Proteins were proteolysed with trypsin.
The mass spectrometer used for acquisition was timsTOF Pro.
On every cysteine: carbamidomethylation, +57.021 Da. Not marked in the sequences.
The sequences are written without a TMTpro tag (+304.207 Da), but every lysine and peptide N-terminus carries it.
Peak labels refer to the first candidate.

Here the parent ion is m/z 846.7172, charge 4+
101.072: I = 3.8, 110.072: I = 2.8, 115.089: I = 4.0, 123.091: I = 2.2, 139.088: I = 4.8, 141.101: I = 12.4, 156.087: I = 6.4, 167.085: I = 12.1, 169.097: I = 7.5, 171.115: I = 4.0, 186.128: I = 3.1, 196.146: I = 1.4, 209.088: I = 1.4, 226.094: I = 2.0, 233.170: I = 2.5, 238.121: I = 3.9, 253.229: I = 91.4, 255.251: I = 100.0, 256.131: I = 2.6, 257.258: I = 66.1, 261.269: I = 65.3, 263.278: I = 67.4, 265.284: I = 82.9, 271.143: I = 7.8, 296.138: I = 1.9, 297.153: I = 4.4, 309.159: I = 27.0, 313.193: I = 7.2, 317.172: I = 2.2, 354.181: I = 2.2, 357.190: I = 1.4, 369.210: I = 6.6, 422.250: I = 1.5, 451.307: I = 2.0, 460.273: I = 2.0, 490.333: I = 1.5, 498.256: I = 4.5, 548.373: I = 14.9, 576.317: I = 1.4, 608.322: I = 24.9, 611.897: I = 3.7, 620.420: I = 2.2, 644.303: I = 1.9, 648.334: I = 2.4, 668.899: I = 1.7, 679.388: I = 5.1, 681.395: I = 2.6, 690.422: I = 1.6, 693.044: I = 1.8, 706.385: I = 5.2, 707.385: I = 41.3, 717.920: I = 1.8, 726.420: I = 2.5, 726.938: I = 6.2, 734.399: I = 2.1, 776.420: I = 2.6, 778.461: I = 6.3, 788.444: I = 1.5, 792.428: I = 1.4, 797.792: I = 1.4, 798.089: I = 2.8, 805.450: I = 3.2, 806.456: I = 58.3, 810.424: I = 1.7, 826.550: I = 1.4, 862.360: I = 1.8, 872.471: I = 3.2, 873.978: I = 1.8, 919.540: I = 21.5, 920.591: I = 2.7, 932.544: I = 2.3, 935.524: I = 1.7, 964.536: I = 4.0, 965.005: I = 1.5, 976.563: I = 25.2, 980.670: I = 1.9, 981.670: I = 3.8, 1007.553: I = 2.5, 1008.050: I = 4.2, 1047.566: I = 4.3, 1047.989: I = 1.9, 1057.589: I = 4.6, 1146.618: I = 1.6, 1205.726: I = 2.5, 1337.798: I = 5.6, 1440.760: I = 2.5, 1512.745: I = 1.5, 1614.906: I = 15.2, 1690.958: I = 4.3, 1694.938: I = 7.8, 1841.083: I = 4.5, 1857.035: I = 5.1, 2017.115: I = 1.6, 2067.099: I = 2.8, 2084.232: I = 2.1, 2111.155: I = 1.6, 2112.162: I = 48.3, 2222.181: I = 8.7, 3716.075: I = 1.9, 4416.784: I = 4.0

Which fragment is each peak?
548.373 [y2], 980.670 [y3], 611.897 [y5++], 1337.798 [y6], 726.420 [y7++], 1614.906 [y8], 872.471 [y9++], 1857.035 [y10], 964.536 [y11++], 1008.050 [y12++], 2112.162 [y13], 608.322 [b3], 707.385 [b4], 806.456 [b5], 919.540 [b6], 976.563 [b7], 1205.726 [y5-NH3], 717.920 [y7-NH3++], 1047.566 [y13-H2O++], 2222.181 [y14-H2O], 788.444 [b5-H2O], 679.388 [a4], 778.461 [a5], 256.131 [internal PSA], 297.153 [internal PAQ], 369.210 [internal PSAL], 498.256 [internal PSALE], 101.072 [Imm-Q]

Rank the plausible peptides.
#1 SSEVVLGPAQPSALEYNDQNKPK: 99%

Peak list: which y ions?
y2, y3, y5, y6, y7, y8, y9, y10, y11, y12 and y13.

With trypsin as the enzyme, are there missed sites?
No missed sites.

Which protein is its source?
AHNAK nucleoprotein (Ahnak, A0A8C2LTR9), residues 110 to 132.

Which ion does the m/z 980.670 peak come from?
For m/z 980.670, the assignment is y3: the last 3 residues (KPK), charge 1+.